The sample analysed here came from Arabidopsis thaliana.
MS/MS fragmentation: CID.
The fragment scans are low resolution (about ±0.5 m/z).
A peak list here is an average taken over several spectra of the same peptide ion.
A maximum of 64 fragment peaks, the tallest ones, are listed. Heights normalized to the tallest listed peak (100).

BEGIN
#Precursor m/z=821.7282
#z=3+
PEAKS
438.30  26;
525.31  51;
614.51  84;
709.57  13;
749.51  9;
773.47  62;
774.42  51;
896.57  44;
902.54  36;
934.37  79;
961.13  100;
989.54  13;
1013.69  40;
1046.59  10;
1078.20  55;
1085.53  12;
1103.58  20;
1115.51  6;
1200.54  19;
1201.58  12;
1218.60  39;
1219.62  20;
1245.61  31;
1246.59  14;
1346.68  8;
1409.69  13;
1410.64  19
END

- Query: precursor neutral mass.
  2462.163 Da, obtained as 3 × (m/z − 1.00728).

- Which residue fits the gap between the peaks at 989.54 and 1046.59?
  A gap of 57.05 fits glycine (G), residue mass 57.02.

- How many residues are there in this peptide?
  Number of residues: 21.

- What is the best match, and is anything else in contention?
  #1 (itraq4)-GTGTANQC(cam)PTIDGGSETFSFK(itraq4), probability 0.99

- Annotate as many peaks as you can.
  {"y2": 438.30, "y3": 525.31, "y5": 773.47, "y6": 902.54, "y7": 989.54, "y8": 1046.59, "y9": 1103.58, "y10": 1218.60, "b8": 934.37, "b11": 1245.61, "b13++": 709.57, "b17++": 896.57, "b19++": 1013.69, "y9-H2O": 1085.53, "y10-H2O": 1200.54, "b10-NH3": 1115.51, "b11-H2O++": 614.51, "b18-H2O++": 961.13, "b20-H2O++": 1078.20, "y10-H2O isotope": 1201.58, "y10 isotope": 1219.62, "b11 isotope": 1246.59}

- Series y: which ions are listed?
  y2, y3, y5, y6, y7, y8, y9 and y10.

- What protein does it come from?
  Oxygen-evolving enhancer protein 1-1, chloroplastic (PSBO1, P23321), residues 107 to 127; it is shared, with other genes numbering 1.

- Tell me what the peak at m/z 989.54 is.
  The peak at m/z 989.54 is y7: the last 7 residues (SETFSFK), charge 1+.

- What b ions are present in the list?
  b8, b11, b13, b17 and b19.